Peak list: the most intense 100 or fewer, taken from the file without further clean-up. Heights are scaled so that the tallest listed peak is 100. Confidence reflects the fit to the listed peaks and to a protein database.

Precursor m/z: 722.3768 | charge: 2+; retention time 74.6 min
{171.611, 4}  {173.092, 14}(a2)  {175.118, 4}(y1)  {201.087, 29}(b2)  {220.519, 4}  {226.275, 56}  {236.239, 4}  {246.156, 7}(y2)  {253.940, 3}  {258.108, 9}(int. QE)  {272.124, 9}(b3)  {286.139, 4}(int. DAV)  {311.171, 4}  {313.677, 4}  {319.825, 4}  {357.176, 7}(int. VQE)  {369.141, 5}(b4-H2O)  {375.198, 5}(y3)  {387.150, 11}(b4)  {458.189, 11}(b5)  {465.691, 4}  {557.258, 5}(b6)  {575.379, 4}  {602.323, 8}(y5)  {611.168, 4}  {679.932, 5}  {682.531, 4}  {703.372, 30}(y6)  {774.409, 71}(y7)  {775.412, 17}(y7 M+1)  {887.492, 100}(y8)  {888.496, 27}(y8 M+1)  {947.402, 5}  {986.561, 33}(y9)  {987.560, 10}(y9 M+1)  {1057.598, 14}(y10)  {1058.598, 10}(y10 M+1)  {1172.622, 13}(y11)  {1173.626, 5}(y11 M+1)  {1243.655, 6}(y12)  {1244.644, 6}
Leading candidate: AEADAVLATVQEAR (very strong, 99%)
Chemical formula: C60H102N18O23
Calculated monoisotopic mass: 1442.7365 Da
Intensity explained: 80%
Backbone bonds with an ion: 11 of 13
Protein match: Uncharacterized protein (CHLRE_09g390282v5, A0A2K3DE33)
Position in protein: 65-78
Residues the ladder does not order: A1-E2, V10-Q11

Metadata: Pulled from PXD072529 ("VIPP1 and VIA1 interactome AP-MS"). Organisms in this study: Synechocystis sp. PCC 6803 and Chlamydomonas reinhardtii. The sample: extract: co-immunoprecipitation eluate, in-gel trypsin digest. Proteins were proteolysed with trypsin. The peptide ions were fragmented by HCD.